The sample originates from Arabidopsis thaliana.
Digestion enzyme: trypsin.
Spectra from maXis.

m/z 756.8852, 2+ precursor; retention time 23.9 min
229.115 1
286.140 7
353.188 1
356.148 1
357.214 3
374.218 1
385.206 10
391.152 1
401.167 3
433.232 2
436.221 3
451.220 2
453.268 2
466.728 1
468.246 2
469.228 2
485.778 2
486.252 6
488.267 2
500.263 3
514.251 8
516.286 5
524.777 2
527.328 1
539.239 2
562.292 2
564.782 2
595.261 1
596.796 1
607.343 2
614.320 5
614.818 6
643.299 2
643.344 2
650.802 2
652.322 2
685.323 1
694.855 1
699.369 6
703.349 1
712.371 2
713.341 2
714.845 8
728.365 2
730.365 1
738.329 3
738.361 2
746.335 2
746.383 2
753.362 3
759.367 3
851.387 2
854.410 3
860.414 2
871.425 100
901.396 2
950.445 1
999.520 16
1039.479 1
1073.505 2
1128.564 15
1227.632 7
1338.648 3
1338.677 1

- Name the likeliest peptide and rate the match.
  DGIVEKPEEAAAQR - near certain

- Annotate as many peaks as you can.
  b3 286.140, a4 357.214, y3 374.218, b4 385.206, internal EEAA 401.167, y8(2+) 436.221, a5 486.252, y9(2+) 500.263, b5 514.251, y5 516.286, y10(2+) 564.782, b12-18(2+) 596.796, y11(2+) 614.320, y11(2+) M+1 614.818, y13(2+) 699.369, y8 871.425, y9 999.520, y10 1128.564, y11 1227.632, b13 1338.648

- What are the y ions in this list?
  y3, y5, y8, y9, y10, y11 and y13.

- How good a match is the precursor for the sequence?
  We calculate m/z 756.8863, so the error is -1.4 ppm.

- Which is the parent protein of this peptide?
  DEAD-box ATP-dependent RNA helicase 21 (RH21, P93008), residues 246 to 259; the same sequence is also encoded elsewhere (other genes: 1).

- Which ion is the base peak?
  Peak at m/z 871.425, assigned y8: the last 8 residues (PEEAAAQR), charge 1+.